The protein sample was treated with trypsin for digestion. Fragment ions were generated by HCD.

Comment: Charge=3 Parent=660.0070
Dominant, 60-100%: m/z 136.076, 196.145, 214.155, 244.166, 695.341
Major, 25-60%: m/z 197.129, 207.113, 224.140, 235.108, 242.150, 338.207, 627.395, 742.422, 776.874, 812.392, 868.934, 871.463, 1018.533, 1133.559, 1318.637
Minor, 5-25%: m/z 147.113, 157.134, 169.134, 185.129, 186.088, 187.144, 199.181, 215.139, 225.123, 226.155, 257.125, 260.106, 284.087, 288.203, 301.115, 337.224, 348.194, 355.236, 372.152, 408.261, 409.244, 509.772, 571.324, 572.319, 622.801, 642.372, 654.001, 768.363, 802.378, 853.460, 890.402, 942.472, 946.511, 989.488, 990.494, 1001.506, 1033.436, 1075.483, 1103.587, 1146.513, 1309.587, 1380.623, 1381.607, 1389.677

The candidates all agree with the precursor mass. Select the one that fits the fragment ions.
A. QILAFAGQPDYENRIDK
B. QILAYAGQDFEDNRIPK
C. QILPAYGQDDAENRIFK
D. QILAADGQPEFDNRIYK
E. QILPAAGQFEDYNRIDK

QILAYAGQDFEDNRIPK, labeled B.

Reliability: 0.99
Peak annotations:
244.166 → y2
214.155 → a2
136.076 → imm(Y)
695.341 → y12(2+)
338.207 → b3-NH3
776.874 → y13(2+)
1018.533 → y8
627.395 → y5
1133.559 → y9
207.113 → internal-AY-CO
868.934 → y15(2+)
812.392 → y14(2+)
871.463 → y7
235.108 → internal-AY
224.140 → b2-H2O
742.422 → y6
1318.637 → y11
242.150 → b2
408.261 → b4-H2O
409.244 → b4-NH3
571.324 → b5-H2O
654.001 → precursor-H2O(3+)
337.224 → b3-H2O
226.155 → y2-H2O
147.113 → y1
1389.677 → y12
509.772 → y8(2+)
802.378 → b14-H2O(2+)
185.129 → internal-LA
348.194 → internal-LAY
301.115 → internal-GQD
942.472 → b9-H2O
853.460 → y7-H2O
372.152 → internal-AGQD
355.236 → b3
157.134 → internal-LA-CO
186.088 → internal-GQ
257.125 → internal-AGQ
225.123 → b2-NH3
622.801 → y10-NH3(2+)
768.363 → y13-NH3(2+)
1001.506 → y8-NH3